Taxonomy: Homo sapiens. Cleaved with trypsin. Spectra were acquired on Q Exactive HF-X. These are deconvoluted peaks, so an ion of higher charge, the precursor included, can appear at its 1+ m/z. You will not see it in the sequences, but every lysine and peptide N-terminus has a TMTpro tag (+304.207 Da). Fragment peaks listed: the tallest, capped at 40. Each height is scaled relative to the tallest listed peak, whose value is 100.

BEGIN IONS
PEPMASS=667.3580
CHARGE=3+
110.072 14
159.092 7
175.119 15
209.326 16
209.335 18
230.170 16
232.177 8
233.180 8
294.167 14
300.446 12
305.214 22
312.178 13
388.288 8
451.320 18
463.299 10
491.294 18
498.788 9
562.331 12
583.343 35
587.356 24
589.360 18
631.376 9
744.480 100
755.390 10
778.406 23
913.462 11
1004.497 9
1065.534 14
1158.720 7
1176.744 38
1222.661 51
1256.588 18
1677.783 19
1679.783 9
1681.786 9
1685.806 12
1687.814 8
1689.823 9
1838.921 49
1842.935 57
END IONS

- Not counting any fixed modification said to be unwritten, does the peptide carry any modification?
  None to report.

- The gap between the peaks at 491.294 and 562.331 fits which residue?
  A difference of 71.037 is observed; it matches alanine (A), residue mass 71.037.

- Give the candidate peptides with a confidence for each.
  WASEPEHDHRK
How sure: 99%

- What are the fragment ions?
  imm(H) = 110.072 | imm(W) = 159.092 | cleaved tag = 305.214 | y1 = 451.320 | a1 = 463.299 | b1 = 491.294 | y5^2 = 498.788 | b2 = 562.331 | y3 = 744.480 | y10^2 = 755.390 | b4 = 778.406 | b6 = 1004.497 | y7 = 1222.661 | b8 = 1256.588